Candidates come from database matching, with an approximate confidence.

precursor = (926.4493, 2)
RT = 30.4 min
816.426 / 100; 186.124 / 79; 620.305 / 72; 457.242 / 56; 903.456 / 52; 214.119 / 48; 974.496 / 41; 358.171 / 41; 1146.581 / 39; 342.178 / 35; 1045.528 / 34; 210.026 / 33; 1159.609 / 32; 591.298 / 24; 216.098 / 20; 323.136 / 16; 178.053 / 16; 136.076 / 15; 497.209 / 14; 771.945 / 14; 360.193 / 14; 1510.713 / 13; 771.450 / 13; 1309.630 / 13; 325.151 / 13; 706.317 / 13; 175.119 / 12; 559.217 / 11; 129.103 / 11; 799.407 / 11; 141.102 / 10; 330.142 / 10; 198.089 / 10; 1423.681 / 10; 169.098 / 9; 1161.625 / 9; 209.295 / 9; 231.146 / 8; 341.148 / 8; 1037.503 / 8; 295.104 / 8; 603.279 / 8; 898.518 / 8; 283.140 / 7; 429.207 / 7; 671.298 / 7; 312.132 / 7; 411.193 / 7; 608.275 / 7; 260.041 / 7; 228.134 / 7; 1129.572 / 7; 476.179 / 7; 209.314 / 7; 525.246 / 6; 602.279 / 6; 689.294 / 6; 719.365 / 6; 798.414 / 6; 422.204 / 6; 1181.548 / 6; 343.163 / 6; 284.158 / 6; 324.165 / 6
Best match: NVQSNYTAASPVYVN(-17.03)NK (0.35) or NVQSNYTAASPVYVNN(-17.03)K (0.35)
The site of the modification is ambiguous.
Ions assigned, assuming the first: 129.103 (y1-H2O), 136.076 (imm(Y)), 186.124 (a2), 198.089 (internal-QS-H2O), 214.119 (b2), 216.098 (internal-QS), 228.134 (internal-VQ), 284.158 (internal-SPV), 312.132 (internal-QSN-H2O), 324.165 (b3-H2O), 325.151 (b3-NH3), 330.142 (internal-QSN), 341.148 (y3-NH3), 342.178 (b3), 358.171 (y3), 360.193 (internal-PVY), 411.193 (b4-H2O), 429.207 (b4), 457.242 (y4), 525.246 (b5-H2O), 603.279 (y5-NH3), 620.305 (y5), 689.294 (b6-NH3), 706.317 (b6), 719.365 (y6), 799.407 (y7-NH3), 816.426 (y7), 903.456 (y8), 974.496 (y9), 1045.528 (y10), 1146.581 (y11), 1309.630 (y12), 1423.681 (y13), 1510.713 (y14)

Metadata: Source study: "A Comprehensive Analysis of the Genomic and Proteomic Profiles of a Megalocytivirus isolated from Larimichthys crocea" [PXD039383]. Sampled organism(s): Megalocytivirus sp. Sample conditions: strain: FD201807; material: purified virions; genome: OQ475017. Proteins were digested with trypsin. The fragmentation method was HCD, and the measurements were made on Q Exactive HF.